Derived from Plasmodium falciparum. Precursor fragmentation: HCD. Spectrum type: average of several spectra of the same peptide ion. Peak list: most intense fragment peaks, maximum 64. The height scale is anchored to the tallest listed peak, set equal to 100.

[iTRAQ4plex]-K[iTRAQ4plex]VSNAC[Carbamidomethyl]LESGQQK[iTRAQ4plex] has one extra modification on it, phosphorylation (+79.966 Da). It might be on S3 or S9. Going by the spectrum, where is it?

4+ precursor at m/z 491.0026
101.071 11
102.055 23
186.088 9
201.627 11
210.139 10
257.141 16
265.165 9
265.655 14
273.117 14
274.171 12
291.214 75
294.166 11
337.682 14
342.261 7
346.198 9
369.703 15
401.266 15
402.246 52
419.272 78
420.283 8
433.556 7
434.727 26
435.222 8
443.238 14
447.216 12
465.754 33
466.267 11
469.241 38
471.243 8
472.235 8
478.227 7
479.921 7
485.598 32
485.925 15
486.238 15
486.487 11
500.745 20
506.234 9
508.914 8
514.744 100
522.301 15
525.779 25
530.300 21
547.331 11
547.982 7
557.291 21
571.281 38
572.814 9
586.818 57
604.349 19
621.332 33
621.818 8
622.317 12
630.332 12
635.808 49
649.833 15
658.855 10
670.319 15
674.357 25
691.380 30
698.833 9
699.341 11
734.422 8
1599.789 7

Modified at S3: [iTRAQ4plex]-K[iTRAQ4plex]VS[Phospho]NAC[Carbamidomethyl]LESGQQK[iTRAQ4plex]. With the modification on S3 there is a fit to b6^2 at 514.744, b7^2 at 571.281 and b8^2 at 635.808; with it on S9 there is not.

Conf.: near certain, 99%
What each peak is:
- imm(Q), 101.071
- imm(E), 102.055
- int. NA, 186.088
- y2-NH3^2, 201.627
- y2^2, 210.139
- y3-NH3^2, 265.655
- int. SGQ, 273.117
- y3^2, 274.171
- y1, 291.214
- y4-NH3^2, 294.166
- y5-NH3^2, 337.682
- y5^2, 346.198
- y2-H2O, 401.266
- y2-NH3, 402.246
- y2, 419.272
- y2 13C, 420.283
- b5^2, 434.727
- b5^2 13C, 435.222
- b6-H3PO4^2, 465.754
- prec-H2O^4, 486.487
- b6-NH3^2, 506.234
- b6^2, 514.744
- b7-H3PO4^2, 522.301
- y3-NH3, 530.300
- y3, 547.331
- b7^2, 571.281
- b8-H3PO4^2, 586.818
- y4, 604.349
- b9-H3PO4^2, 630.332
- b8^2, 635.808
- b10-H3PO4^2, 658.855
- b9-H2O^2, 670.319
- y5-NH3, 674.357
- y5, 691.380
- b10-H2O^2, 698.833
- b10-H2O^2 13C, 699.341